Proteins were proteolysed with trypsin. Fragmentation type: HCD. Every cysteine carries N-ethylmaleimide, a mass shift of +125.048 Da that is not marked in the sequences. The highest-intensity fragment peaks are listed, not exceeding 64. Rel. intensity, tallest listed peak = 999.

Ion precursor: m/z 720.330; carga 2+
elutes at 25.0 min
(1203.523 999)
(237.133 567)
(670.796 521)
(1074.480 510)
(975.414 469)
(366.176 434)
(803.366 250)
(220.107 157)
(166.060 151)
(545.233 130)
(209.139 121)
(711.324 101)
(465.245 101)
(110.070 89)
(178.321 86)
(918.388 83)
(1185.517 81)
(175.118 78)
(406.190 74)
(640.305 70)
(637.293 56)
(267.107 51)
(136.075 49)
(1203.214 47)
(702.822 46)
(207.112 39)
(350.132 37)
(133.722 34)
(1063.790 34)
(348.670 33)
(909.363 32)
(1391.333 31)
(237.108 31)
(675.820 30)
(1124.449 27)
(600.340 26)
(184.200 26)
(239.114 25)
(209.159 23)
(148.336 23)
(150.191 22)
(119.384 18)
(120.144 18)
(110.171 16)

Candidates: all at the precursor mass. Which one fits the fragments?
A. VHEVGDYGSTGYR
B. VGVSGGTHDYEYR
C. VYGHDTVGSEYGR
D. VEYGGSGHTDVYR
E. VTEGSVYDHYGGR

A, that is, VHEVGDYGSTGYR. Compare the matched b and y ions: 12 for A, 2 for B, 2 for C, 2 for D and 2 for E.

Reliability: 0.99
Interpreted peaks:
ion	m/z
immonium H	110.07
immonium Y	136.08
y1	175.12
a2	209.14
b2	237.13
HE-CO internal	239.11
HE internal	267.11
b3	366.18
b4	465.25
b6	637.29
y6	640.31
y12^2	670.80
p-H2O^2	711.32
y7	803.37
y8	918.39
y9	975.41
y10	1074.48
y11-H2O	1185.52
y11	1203.52